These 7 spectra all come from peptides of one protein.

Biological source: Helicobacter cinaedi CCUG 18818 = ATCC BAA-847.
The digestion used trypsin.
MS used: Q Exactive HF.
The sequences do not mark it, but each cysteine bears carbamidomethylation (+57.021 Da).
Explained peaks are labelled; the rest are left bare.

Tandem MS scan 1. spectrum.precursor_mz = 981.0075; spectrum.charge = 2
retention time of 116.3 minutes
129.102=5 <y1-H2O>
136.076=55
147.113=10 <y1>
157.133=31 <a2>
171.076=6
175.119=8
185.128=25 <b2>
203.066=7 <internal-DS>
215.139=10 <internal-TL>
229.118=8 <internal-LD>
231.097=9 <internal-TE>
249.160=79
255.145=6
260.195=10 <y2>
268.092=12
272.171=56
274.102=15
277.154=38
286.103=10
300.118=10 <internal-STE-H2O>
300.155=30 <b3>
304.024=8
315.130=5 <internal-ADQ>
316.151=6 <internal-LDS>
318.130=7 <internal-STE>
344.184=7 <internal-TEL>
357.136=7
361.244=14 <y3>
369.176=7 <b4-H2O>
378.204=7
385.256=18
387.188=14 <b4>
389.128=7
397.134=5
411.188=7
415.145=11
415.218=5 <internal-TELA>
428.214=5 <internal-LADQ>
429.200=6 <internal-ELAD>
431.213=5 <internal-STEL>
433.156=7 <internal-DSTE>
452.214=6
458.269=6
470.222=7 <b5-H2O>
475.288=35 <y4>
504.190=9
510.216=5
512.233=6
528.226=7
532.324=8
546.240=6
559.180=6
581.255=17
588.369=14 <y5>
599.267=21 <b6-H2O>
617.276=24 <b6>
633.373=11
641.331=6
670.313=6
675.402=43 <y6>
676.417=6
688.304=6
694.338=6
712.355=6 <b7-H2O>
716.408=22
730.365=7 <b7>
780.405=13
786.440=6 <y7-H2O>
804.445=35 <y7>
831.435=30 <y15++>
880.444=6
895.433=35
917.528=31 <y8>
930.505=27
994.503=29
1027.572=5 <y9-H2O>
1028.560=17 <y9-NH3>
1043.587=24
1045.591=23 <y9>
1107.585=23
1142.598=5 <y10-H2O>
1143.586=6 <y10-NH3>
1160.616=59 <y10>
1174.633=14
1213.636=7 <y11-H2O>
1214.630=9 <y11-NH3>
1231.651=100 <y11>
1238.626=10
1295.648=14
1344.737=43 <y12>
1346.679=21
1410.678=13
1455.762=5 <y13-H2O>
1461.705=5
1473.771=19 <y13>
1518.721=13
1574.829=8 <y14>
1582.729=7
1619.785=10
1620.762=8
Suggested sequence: ALDSTELADQLESLNTLK
Est. probability: 0.99
Likely co-fragmented peptide: YLTGDNGMLVDM[Oxidation]TFLPR (2+, m/z 979.97): y1 175.12, y2 272.17, b2 277.15, b3 378.20, y3 385.26, y4 532.32, y5 633.37, y6 780.41, y7 895.43, y8 994.50, y9 1107.59, y10 1238.63, y11 1295.65

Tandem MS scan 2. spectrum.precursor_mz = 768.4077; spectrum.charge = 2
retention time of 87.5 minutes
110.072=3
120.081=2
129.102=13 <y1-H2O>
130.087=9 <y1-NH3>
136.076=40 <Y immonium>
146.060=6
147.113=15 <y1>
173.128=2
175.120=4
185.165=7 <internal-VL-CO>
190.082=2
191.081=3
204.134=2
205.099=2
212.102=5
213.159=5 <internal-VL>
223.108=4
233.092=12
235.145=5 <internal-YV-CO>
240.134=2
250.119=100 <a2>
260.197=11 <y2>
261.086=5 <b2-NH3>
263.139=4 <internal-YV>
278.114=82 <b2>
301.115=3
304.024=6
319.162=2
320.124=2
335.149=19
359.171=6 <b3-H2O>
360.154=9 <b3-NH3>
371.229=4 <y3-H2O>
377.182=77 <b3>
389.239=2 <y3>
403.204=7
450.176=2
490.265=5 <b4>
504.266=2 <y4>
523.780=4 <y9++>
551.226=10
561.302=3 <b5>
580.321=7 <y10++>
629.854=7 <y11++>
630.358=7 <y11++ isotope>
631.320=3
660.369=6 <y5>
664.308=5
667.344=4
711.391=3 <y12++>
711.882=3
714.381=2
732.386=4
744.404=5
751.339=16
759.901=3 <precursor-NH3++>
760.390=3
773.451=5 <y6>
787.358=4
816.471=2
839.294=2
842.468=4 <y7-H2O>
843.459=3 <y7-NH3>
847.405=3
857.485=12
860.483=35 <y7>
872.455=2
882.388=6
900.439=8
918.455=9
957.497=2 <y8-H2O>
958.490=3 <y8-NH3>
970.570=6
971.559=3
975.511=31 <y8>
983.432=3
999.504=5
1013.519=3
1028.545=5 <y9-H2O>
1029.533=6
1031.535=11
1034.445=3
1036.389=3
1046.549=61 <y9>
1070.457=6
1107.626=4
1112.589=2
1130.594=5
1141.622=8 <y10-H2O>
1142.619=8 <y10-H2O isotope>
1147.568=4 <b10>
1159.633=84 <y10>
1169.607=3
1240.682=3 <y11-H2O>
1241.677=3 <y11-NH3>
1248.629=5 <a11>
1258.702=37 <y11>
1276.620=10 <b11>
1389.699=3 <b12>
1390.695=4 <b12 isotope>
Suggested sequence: NYVLADSIRDELK
Est. probability: 0.99

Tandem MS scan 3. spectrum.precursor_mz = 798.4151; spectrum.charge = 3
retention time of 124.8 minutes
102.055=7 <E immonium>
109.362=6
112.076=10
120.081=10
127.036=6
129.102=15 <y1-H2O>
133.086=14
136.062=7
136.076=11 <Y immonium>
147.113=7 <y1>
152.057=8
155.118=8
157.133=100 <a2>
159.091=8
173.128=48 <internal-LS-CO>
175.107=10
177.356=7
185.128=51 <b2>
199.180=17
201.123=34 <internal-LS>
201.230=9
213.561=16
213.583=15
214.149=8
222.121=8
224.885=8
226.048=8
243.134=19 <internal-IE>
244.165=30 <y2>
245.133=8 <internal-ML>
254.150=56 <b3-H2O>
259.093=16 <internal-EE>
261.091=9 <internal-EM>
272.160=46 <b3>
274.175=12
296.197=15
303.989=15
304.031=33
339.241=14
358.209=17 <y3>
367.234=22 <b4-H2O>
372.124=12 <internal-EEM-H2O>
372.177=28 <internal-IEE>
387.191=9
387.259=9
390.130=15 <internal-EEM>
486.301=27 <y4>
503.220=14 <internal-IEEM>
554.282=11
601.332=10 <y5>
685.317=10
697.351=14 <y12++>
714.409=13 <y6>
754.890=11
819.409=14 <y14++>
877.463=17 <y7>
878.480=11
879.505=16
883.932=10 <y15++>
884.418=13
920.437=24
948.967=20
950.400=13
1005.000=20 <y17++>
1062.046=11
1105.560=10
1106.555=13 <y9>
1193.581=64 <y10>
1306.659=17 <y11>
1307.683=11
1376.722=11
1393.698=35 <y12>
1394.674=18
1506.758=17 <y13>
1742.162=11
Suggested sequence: ALSIIEEMLSISNDYLDKNPK
Est. probability: 0.99

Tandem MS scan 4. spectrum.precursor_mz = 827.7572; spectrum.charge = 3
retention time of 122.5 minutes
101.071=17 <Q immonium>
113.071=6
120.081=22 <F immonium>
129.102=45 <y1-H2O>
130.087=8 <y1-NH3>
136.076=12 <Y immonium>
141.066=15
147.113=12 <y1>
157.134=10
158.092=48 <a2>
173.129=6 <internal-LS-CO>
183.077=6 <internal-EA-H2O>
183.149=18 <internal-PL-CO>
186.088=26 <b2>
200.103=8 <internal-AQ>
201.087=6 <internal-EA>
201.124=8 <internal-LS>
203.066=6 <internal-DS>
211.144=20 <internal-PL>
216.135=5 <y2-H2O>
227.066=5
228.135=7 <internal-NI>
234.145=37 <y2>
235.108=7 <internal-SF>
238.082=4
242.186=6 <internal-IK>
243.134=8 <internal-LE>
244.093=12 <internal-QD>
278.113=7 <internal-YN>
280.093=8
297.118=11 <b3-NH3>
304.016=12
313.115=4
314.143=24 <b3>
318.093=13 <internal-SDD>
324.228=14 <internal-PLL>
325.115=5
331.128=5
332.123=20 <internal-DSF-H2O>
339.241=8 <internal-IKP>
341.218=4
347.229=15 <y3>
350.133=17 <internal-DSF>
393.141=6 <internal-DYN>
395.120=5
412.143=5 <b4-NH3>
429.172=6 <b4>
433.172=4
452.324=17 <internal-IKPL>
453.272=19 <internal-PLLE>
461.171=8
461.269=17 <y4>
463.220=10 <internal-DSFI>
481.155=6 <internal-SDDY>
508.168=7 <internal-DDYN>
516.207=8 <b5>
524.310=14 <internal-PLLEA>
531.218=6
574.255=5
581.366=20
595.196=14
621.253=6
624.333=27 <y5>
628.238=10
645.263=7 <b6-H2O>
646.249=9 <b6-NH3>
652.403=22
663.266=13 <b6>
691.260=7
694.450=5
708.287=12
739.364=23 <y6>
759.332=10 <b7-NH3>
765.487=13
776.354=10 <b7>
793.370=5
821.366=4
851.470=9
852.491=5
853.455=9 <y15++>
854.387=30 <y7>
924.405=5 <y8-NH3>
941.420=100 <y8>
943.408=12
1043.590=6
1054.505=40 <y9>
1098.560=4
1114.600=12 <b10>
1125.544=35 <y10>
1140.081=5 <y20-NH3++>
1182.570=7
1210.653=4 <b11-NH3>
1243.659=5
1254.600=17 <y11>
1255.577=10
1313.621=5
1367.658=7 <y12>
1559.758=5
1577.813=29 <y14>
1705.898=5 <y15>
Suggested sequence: NAQDSFIKPLLEALSDDYNISK
Est. probability: 0.99

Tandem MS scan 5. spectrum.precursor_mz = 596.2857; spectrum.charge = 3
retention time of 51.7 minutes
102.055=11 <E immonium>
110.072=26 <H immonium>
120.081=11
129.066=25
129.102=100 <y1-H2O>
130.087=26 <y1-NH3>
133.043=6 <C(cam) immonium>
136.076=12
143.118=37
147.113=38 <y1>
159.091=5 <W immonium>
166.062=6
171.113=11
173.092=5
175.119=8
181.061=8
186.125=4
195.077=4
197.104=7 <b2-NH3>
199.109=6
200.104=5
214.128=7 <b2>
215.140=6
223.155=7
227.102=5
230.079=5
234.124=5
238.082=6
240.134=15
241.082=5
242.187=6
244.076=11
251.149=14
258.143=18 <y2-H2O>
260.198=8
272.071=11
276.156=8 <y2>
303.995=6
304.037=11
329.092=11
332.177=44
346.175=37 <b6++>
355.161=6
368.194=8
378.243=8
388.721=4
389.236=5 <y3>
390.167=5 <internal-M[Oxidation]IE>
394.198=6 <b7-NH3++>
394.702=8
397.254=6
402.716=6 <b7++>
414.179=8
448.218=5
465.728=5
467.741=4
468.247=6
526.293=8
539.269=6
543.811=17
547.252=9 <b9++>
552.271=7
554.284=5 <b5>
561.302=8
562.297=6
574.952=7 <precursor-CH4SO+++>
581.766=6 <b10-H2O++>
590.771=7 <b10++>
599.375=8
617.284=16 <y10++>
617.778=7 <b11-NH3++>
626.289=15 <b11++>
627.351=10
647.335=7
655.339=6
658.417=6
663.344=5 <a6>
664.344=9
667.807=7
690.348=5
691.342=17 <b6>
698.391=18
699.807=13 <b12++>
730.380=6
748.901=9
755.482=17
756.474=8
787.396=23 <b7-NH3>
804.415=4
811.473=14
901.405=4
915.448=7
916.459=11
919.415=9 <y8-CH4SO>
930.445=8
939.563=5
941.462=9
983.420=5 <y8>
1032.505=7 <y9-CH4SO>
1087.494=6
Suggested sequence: GRPGWHIECSAM[Oxidation]IEK
Est. probability: 0.99

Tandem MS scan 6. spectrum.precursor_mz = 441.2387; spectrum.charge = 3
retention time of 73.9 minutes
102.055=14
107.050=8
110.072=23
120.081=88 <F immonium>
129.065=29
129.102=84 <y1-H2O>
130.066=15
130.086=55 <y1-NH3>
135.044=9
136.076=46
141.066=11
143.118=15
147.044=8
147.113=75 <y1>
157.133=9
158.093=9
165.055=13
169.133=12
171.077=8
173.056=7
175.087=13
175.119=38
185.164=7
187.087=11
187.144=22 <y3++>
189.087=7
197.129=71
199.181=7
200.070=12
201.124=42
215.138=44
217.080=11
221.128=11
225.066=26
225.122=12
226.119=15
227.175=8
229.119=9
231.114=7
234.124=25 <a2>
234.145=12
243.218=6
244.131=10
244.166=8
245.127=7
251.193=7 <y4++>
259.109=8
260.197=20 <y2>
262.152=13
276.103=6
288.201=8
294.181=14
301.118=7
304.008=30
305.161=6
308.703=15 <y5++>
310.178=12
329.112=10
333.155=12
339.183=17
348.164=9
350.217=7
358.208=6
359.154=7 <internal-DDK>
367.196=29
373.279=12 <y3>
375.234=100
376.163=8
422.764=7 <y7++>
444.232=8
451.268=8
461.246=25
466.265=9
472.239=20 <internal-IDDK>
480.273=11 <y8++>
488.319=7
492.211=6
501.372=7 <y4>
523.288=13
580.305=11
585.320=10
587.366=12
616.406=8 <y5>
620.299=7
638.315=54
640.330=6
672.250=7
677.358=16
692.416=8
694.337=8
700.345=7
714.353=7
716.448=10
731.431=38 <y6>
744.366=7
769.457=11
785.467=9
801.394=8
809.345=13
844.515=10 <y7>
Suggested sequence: NFTDIDDKIIK
Est. probability: 0.99

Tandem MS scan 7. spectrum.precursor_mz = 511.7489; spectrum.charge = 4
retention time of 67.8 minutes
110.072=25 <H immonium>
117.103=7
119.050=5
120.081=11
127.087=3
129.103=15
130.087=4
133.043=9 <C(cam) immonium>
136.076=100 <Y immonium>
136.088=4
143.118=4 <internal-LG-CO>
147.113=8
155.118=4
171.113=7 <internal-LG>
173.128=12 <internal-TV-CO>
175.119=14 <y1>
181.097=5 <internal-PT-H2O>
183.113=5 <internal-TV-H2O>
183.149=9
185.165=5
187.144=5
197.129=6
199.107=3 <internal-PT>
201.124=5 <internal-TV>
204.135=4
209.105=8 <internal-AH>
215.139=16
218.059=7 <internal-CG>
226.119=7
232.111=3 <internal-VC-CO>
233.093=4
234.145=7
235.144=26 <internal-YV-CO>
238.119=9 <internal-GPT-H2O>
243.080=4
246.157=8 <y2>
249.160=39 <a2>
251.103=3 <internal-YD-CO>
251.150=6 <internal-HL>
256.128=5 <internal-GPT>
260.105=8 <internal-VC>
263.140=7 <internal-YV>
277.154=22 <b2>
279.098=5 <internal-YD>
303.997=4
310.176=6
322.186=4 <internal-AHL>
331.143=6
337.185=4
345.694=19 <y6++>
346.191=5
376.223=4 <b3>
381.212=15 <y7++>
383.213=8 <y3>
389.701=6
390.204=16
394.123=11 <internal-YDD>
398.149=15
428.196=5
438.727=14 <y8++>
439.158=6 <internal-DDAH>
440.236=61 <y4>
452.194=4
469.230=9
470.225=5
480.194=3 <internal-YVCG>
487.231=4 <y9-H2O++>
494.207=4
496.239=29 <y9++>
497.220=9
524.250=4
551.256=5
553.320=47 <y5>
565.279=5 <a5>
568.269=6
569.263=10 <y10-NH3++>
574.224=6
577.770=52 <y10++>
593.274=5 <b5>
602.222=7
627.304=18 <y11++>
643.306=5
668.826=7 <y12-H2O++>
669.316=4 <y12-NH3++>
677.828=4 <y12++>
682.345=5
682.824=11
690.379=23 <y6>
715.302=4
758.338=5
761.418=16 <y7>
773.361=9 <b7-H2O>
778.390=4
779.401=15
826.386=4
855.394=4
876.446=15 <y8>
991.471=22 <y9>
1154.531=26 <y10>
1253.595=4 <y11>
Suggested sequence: IYVCGPTVYDDAHLGHAR
Est. probability: 0.99

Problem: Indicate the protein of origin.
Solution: Cysteine--tRNA ligase (cysS, A0ABN0B845).

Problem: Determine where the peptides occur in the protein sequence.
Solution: IYVCGPTVYDDAHLGHAR (25-42), NFTDIDDKIIK (66-76), GRPGWHIECSAMIEK (201-215), ALDSTELADQLESLNTLK (353-370), NAQDSFIKPLLEALSDDYNISK (375-396), ALSIIEEMLSISNDYLDKNPK (397-417), NYVLADSIRDELK (474-486).

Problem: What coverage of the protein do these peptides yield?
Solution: 118 of its 504 residues (23%).